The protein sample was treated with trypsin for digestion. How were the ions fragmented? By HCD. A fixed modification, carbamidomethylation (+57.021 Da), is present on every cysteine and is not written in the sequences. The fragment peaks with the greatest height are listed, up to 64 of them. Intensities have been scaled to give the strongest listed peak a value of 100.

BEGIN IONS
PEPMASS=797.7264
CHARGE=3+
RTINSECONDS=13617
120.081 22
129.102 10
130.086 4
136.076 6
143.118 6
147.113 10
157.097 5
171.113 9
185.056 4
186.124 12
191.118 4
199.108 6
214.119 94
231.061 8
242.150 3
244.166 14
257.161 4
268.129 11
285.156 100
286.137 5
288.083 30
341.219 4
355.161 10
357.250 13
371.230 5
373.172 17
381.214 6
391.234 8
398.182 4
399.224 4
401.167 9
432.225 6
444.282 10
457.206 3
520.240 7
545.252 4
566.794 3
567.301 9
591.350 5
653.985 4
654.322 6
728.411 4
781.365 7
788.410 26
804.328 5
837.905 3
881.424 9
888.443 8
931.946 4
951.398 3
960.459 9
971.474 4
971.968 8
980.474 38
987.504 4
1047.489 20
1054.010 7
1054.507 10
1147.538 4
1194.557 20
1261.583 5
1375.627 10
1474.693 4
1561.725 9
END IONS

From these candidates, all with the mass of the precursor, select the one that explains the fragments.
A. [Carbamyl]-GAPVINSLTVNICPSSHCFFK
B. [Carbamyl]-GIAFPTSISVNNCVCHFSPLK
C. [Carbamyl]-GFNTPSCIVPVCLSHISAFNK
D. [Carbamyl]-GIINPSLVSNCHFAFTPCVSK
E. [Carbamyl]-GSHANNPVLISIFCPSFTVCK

Option B.

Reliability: high
Ion assignments: {"120.081": "immonium F", "129.102": "y1-H2O", "130.086": "y1-NH3", "147.113": "y1", "171.113": "int(PT-CO)", "186.124": "a2", "199.108": "int(PT)", "214.119": "b2", "257.161": "a3", "285.156": "b3", "357.250": "y3", "399.224": "int(PTSI)", "432.225": "b4", "444.282": "y4", "591.350": "y5", "728.411": "y6", "781.365": "y13++", "837.905": "y14++", "881.424": "y15++", "888.443": "y7", "931.946": "y16++", "971.474": "y17-H2O++", "971.968": "y17-NH3++", "980.474": "y17++", "987.504": "y8", "1054.010": "y18++", "1054.507": "y18++ iso1", "1147.538": "y9", "1261.583": "y10", "1375.627": "y11", "1474.693": "y12", "1561.725": "y13"}